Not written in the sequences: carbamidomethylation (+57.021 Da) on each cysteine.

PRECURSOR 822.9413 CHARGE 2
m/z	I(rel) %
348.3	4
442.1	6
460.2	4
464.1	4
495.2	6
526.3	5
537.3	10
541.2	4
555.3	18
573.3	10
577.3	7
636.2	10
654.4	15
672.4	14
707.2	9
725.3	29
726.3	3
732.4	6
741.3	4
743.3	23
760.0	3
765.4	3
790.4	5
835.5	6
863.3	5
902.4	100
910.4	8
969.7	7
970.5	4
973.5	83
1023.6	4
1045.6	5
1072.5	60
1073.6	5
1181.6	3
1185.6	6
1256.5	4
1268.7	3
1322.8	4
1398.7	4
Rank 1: GATETIVAPEVLSAMR (99%)
Molecular formula: C70H121N19O24S | Error: +7.8 ppm | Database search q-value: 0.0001 | Precursor neutral mass: 1643.868 Da | Residues the ladder does not order: G1-T5, P9-V11, S13-R16
Matched peaks: y4 (464.1), y5 (577.3), y8 (902.4), y9 (973.5), y10 (1072.5), y11 (1185.6), b5 (460.2), b6 (573.3), b7 (672.4), b8 (743.3), b12 (1181.6), y13-NH3 (1398.7), b5-H2O (442.1), b6-H2O (555.3), b7-H2O (654.4), b8-H2O (725.3), b8-H2O isotope (726.3), y10 isotope (1073.6)

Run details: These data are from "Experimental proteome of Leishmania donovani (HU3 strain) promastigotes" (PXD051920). The sample derives from Leishmania donovani. Sample details: strain: HU3; material: promastigote cells; time: mid-logarithmic growth phase; medium: RPMI with 10% fetal bovine serum and hemin. The enzyme used for digestion was trypsin. Measured on LTQ Orbitrap Velos. MS2 resolution: low (0.5 m/z tolerance).